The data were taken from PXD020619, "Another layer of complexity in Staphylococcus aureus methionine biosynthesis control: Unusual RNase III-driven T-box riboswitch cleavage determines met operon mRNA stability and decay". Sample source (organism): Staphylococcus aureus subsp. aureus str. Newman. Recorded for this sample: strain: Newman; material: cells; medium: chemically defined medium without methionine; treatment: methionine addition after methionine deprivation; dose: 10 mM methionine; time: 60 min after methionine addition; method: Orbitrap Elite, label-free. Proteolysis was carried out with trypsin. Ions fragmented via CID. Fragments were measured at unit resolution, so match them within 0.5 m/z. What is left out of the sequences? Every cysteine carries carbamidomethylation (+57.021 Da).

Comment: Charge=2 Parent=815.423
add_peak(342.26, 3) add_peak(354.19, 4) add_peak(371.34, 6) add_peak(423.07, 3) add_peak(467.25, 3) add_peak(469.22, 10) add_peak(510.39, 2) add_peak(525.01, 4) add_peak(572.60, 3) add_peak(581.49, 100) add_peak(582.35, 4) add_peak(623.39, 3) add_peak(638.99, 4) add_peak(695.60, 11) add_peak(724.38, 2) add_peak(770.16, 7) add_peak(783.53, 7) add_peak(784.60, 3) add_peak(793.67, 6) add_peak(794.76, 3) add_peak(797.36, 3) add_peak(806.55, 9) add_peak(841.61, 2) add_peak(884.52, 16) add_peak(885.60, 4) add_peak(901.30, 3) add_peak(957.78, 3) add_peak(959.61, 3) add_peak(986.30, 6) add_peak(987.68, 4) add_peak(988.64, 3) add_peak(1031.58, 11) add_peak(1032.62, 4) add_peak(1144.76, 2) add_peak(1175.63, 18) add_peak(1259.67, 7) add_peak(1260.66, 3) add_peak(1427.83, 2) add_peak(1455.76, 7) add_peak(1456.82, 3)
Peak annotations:
371.34: y3
525.01: y8(2+)
581.49: y9(2+)
638.99: y10(2+)
695.60: y11(2+)
354.19: b3
469.22: b4
582.35: b5
1455.76: b12
510.39: y4-NH3
623.39: y5-NH3
783.53: y6-NH3
884.52: y7-NH3
1031.58: y8-NH3
1144.76: y9-NH3
1427.83: a12
806.55: prec-H2O(2+)
784.60: y6-NH3 isotope
885.60: y7-NH3 isotope
1032.62: y8-NH3 isotope
1456.82: b12 isotope
Candidate: [-17.0265]-QELDLFTCLRPVR, confident, 99%
Elemental formula: C72H116N20O21S
Theoretical neutral mass: 1628.8345 Da
Bond coverage: 6 of 12
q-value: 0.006
Source protein: Isocitrate dehydrogenase [NADP] (icd, P65099)
Residues: 110-122
Organism: Staphylococcus aureus
Measured neutral mass: 1628.831 Da